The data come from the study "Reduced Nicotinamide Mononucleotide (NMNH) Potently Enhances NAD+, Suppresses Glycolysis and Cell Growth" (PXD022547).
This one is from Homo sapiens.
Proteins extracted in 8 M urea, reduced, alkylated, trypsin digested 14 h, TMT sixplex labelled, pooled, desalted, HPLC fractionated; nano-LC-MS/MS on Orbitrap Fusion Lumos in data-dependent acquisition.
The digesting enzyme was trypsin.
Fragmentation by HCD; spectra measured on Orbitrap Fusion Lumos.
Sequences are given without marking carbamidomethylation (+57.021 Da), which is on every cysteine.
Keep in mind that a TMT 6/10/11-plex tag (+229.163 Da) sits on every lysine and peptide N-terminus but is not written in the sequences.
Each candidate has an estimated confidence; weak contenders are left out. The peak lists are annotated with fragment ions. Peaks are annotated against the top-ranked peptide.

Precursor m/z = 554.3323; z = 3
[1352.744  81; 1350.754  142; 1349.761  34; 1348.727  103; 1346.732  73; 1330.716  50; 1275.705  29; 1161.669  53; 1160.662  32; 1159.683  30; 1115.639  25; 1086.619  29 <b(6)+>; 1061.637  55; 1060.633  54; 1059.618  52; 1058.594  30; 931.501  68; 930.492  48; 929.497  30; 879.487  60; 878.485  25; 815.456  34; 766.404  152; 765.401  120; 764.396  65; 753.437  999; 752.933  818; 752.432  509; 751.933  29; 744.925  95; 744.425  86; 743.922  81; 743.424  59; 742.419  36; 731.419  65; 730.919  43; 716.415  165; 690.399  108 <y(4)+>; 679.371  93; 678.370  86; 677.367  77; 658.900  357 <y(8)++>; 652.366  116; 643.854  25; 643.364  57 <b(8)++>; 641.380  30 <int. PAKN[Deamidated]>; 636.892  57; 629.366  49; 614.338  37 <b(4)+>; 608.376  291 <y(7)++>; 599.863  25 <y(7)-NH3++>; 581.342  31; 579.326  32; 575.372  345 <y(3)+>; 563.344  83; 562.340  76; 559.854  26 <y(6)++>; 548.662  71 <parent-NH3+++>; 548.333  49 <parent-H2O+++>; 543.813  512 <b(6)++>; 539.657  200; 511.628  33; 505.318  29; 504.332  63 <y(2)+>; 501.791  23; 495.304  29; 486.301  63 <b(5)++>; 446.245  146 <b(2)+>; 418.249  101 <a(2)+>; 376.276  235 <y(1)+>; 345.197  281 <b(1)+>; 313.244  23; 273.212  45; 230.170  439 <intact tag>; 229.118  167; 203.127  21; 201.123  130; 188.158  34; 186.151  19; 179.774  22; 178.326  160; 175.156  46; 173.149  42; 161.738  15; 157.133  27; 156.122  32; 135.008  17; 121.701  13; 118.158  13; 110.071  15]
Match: DTPAKN[Deamidated]AQK
Conf.: firm
Next best: n/a
Mods: deamidation on N6
Elemental formula: C64[13C]12H128N15[15N]3O22
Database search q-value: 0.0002
Source protein: Nucleophosmin (NPM1, P06748)
Residues: 198-206
Organism: Homo sapiens
Residues the ladder does not order: none